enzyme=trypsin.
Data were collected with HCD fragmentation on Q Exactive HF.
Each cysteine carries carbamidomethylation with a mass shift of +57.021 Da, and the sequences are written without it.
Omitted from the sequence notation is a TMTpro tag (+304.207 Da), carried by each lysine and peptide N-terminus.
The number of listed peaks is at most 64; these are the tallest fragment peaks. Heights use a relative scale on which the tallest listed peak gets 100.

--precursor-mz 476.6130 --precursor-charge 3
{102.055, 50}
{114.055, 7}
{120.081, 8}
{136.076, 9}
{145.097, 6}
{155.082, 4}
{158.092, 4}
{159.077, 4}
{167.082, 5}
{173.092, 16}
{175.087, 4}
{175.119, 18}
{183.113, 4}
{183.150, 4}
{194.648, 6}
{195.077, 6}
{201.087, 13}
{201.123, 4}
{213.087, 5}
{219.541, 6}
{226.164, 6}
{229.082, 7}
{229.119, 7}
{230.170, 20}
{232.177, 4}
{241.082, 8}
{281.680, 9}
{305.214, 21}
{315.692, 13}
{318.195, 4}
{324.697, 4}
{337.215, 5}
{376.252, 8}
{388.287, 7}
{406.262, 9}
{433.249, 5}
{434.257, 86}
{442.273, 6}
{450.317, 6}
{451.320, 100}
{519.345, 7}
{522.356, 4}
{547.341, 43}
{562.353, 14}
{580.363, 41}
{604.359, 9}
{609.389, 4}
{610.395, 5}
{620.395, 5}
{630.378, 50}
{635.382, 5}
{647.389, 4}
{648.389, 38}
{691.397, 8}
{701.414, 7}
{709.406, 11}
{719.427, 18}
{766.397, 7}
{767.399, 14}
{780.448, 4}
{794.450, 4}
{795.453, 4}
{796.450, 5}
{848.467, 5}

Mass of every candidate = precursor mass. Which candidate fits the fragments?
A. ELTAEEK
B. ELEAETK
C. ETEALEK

A
The matched b and y ions number 10 for A, 4 for B and 5 for C.

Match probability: 98%
Labelled peaks: {"102.06": "immonium E", "145.10": "int. TA-CO", "155.08": "int. TA-H2O", "173.09": "int. TA", "201.09": "int. AE", "226.16": "y1^2+", "281.68": "y2-H2O^2+", "305.21": "cleaved tag", "406.26": "a1", "434.26": "b1", "451.32": "y1", "519.35": "a2", "547.34": "b2", "562.35": "y2-H2O", "580.36": "y2", "620.40": "a3", "630.38": "b3-H2O", "648.39": "b3", "691.40": "y3-H2O", "701.41": "b4-H2O", "709.41": "y3", "719.43": "b4", "780.45": "y4", "848.47": "b5"}